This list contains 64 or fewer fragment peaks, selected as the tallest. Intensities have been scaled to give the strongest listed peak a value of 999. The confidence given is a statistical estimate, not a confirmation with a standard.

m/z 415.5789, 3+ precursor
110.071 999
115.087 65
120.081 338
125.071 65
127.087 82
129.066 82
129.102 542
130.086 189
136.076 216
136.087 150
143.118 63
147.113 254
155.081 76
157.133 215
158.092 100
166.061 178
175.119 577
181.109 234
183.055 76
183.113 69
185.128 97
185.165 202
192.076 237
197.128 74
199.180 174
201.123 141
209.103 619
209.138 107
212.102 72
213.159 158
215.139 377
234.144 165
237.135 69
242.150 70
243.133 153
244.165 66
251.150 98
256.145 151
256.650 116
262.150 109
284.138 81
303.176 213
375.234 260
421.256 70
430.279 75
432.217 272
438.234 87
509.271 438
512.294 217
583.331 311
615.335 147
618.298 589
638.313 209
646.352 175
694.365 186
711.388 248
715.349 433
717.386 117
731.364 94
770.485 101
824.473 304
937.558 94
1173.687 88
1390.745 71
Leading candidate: AHVLLQAHLSR
ID confidence: 99%
Mods: none | Elemental formula: C55H93N19O14 | Theoretical neutral mass: 1243.7149 Da | Precursor mass error: -0.1 ppm | Bond coverage: 10 of 10 | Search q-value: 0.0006 | Observed mass: 1243.715 Da | Order taken from the database: none
Matched peaks: H immonium (110.07), y1-NH3 (158.09), y1 (175.12), a2 (181.11), b2 (209.10), y4^2+ (256.65), y2 (262.15), y3 (375.23), b4 (421.26), y4 (512.29), y5 (583.33), y6-NH3 (694.37), y6 (711.39), y7 (824.47), y8 (937.56), y10 (1173.69)

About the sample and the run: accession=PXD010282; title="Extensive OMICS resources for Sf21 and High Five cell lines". The study's record names Spodoptera frugiperda and Trichoplusia ni. Recorded for this sample: strain: Sf21; material: cells; extract: tryptic peptides, high pH reversed-phase prefractionated; method: MaxQuant Andromeda peak list, HCD FTMS. Proteolysis was carried out with trypsin. Fragment peaks have been charge-reduced to 1+ wherever their charge could be determined.